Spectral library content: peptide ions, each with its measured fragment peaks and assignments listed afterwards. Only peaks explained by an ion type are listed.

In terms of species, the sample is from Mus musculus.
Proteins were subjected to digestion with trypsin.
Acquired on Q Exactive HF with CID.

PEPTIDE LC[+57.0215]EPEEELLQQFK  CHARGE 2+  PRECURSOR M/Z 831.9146
1260.657(100) <y10+>
1389.694(72) <y11+>
533.269(55) <y4-NH3+>
550.295(42) <y4+>
403.158(19) <b3+>
905.512(19) <y7+>
500.207(18) <b4+>
294.177(14) <y2+>
775.374(14) <y12++>
Probability correct: 99%